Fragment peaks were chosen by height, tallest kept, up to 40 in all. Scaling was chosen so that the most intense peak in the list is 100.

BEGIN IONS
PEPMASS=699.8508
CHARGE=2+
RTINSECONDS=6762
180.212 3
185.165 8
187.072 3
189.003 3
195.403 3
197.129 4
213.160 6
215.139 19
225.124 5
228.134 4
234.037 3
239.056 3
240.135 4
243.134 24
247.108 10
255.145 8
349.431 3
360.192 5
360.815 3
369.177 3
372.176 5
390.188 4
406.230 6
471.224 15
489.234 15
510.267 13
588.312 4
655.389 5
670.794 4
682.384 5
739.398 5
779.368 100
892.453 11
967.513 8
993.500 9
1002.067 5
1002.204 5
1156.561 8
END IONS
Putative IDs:
1. ELYTIPGDTFSR	90%
Modified residues: none; Formula: C63H95N15O21; Explained intensity: 59%; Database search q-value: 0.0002; Precursor neutral mass: 1397.687 Da; Residues whose order the peaks leave open: E1-L2, P6-D8, T9-R12
Peak annotations: 510.267 = y4; 779.368 = y7; 390.188 = y7^2; 892.453 = y8; 993.500 = y9; 1156.561 = y10; 243.134 = b2; 225.124 = b2-18; 489.234 = b4-18; 215.139 = a2

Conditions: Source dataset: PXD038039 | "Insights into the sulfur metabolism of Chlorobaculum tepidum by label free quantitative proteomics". The sample comes from Chlorobaculum tepidum TLS. Sample details: material: whole cell lysate; time: 40 hours post incubation. Digestion protease: trypsin. Fragmentation by HCD.